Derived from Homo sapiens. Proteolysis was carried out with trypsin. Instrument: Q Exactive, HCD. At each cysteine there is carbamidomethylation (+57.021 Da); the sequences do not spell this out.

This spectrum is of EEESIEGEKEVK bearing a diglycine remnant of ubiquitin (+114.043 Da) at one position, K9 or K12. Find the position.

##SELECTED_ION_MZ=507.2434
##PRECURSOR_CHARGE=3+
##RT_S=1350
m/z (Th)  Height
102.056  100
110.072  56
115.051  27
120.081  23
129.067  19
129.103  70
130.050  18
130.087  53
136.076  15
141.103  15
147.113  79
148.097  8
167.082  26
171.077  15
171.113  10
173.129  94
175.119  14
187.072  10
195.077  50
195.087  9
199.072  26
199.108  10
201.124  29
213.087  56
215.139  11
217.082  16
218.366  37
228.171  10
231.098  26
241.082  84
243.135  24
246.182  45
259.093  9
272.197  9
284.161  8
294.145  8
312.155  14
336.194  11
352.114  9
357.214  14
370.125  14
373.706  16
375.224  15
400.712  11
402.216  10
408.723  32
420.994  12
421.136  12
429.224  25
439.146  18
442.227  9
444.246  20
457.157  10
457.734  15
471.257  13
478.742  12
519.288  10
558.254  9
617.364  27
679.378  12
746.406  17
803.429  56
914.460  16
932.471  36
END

With the modification on K9 there is a fit to y1 at 147.113, y2 at 246.182 and y3 at 375.224; with it on K12 there is not. Site: K9. Peptide: EEESIEGEK(gg)EVK.

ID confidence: 99%
Peak annotations:
mz,ion
102.056,a1
129.103,y1-H2O
130.087,y1-NH3
147.113,y1
173.129,int SI-CO
187.072,int EG
199.072,int ES-H2O
201.124,int SI
215.139,int IE-CO
217.082,int ES
228.171,y2-H2O
231.098,a2
241.082,b2-H2O
243.135,int IE
246.182,y2
259.093,b2
357.214,y3-H2O
370.125,b3-H2O
373.706,y5++
375.224,y3
402.216,y6++
457.157,b4-H2O
457.734,y7-H2O++
471.257,int K(gg)EV
558.254,int EGEK(gg)
617.364,y4
746.406,y5
803.429,y6
914.460,y7-H2O
932.471,y7